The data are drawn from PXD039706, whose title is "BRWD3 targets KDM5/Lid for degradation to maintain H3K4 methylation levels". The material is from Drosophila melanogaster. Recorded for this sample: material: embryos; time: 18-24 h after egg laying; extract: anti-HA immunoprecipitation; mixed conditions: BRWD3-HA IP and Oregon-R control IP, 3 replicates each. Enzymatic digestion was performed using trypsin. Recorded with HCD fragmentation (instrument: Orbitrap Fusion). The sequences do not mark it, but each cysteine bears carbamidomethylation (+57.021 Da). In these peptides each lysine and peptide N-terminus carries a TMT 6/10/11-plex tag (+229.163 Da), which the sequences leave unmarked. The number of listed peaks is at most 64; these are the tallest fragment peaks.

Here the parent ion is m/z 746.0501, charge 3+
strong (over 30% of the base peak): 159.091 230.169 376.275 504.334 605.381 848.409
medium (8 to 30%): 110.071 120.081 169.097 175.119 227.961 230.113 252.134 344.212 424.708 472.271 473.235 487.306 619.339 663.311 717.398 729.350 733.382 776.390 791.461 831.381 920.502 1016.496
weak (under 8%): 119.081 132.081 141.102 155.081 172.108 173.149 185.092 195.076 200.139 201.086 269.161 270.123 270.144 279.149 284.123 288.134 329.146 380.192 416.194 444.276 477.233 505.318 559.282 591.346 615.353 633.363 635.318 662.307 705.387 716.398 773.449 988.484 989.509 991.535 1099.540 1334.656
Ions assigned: 376.275 -> y1, 504.334 -> y2, 605.381 -> y3, 791.461 -> y4, 920.502 -> y5, 991.535 -> y6, 344.212 -> b1, 472.271 -> b2, 619.339 -> b3, 733.382 -> b4, 848.409 -> b5, 1016.496 -> b7, 487.306 -> y2-NH3, 773.449 -> y4-H2O, 831.381 -> b5-NH3, 1099.540 -> b8-H2O, 444.276 -> a2, 591.346 -> a3, 705.387 -> a4, 141.102 -> internal PA-CO, 169.097 -> internal PA, 201.086 -> internal AE, 230.113 -> internal TQ, 252.134 -> internal PAT-H2O, 270.123 -> internal WT-H2O, 270.144 -> internal PAT, 284.123 -> internal DPA, 288.134 -> internal WT, 329.146 -> internal QAE, 416.194 -> internal WTQ, 120.081 -> immonium F, 159.091 -> immonium W, 230.169 -> tag ion
Sequence: NQFNDPATQAEWTQK (prob. 99%)
PTMs: only the fixed ones; Elemental formula: C93[13C]8H152N24[15N]2O31; Theoretical neutral mass: 2235.1326 Da; Mass error: -1.8 ppm; Explained intensity: 74%; Bond coverage: 12 of 14; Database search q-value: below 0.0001; Stretches of unproven order: P6-A7, T8-Q9